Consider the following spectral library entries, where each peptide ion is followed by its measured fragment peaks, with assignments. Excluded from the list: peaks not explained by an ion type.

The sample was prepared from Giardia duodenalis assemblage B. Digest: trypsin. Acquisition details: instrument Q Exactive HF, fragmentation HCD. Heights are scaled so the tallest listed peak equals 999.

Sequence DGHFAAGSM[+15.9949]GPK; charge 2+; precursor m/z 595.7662
84.081 326 imm(K-NH3)
110.072 999 imm(H)
129.102 909 y1-H2O
130.086 126 y1-NH3
147.113 321 y1
226.156 99 y2-H2O
244.166 112 y2
282.121 102 a3
292.104 221 b3-H2O
301.188 130 y3
310.114 965 b3
429.189 116 a4
457.183 250 b4
477.741 209 y10-CH4SO++
509.743 210 y10++
528.221 131 b5
563.767 401 prec-CH4SO++
586.770 175 prec-H2O++
592.277 103 y6
599.311 147 y7-CH4SO
663.311 231 y7
670.351 398 y8-CH4SO
717.314 260 y8-NH3
734.349 400 y8
817.423 416 y9-CH4SO
881.418 320 y9
Probability: 99%

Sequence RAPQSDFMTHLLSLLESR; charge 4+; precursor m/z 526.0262
175.119 323 y1
200.151 135 a2
203.067 132 internal SD
211.118 115 b2-NH3
227.132 246 b4++
228.146 714 b2
239.114 200 internal TH
245.124 128 y2-NH3
251.149 132 internal HL
252.643 120 y4++
262.152 863 y2
352.198 95 internal THL
370.154 106 internal MTH
373.182 101 y3-H2O
391.194 999 y3
425.261 132 a4
453.254 586 b4
483.239 114 internal MTHL
504.278 899 y4
517.224 104 internal FMTH
534.314 349 y9++
540.289 122 b5
577.263 201 b10-H2O++
577.759 222 b10-NH3++
584.834 139 y10++
586.269 426 b10++
617.359 242 y5
634.295 113 b11-NH3++
638.293 132 b6-NH3
642.811 320 b11++
650.355 161 y11++
655.314 437 b6
699.346 193 b12++
704.392 650 y6
723.891 135 y12++
724.393 137 y12++ 13C
733.866 519 b13-H2O++
742.865 122 b13++
781.398 134 y13++
802.380 94 b7
817.476 710 y7
824.913 153 y14++
930.562 499 y8
1017.450 113 b9-NH3
1034.460 171 b9
1067.615 166 y9
1168.646 92 y10
Probability: 99%

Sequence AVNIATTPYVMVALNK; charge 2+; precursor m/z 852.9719
129.102 139 y1-H2O
130.086 42 y1-NH3
136.075 40 imm(Y)
143.118 224 a2
147.113 75 y1
171.113 323 b2
185.129 45 internal IA
200.139 329 internal NI-CO
214.119 88 internal VN
228.134 207 internal NI
261.123 70 internal PY
261.156 107 y2
285.156 999 b3
299.171 177 internal NIA
360.191 117 internal PYV
374.240 56 y3
398.240 212 b4
441.282 43 a5
445.277 211 y4
469.280 67 b5
491.233 91 internal PYVM
544.349 100 y5
590.302 90 internal PYVMV
653.360 52 b7-H2O
661.339 145 internal PYVMVA
675.392 115 y6
1034.571 489 y9
1135.619 157 y10
1236.666 300 y11
1289.702 66 y12-H2O
1307.703 306 y12
Probability: 99%

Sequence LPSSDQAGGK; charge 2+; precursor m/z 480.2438
70.066 999 imm(P)
84.082 469 imm(K-NH3)
86.097 764 imm(L/I)
101.071 24 imm(Q)
101.108 44 imm(K)
129.102 656 y1-H2O
130.087 309 y1-NH3
147.113 440 y1
157.097 29 internal PS-CO
183.149 110 a2
185.092 64 internal PS
186.124 72 y2-H2O
211.144 52 b2
261.157 33 y3
332.193 36 y4
423.701 287 y9++
460.251 30 y5
575.277 31 y6
662.308 83 y7
749.342 198 y8
846.394 52 y9
Probability: 99%

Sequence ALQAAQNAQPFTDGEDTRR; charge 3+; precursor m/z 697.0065
157.133 522 a2
172.107 77 internal QA-CO
175.119 159 y1
185.128 268 b2
200.103 191 internal QA
242.149 86 internal LQ
271.140 97 internal QAA
313.186 316 b3
314.143 80 internal AQN
367.182 125 y6++
384.224 111 b4
385.180 69 internal AAQN
432.267 172 y3
455.258 52 b5
461.201 75 internal PFTD
597.280 440 y10++
652.795 103 y11-NH3++
661.304 59 y11++
715.350 67 y6-H2O
733.357 285 y6
745.331 45 y13-NH3++
753.848 370 y13++
809.366 295 y14-NH3++
817.878 311 y14++
844.877 56 y15-NH3++
853.397 745 y15++
880.403 78 y16-NH3++
888.915 999 y16++
943.946 69 y17-H2O++
944.433 286 y17-NH3++
952.948 262 y17++
1176.521 155 y10-NH3
1193.544 75 y10
Probability: 99%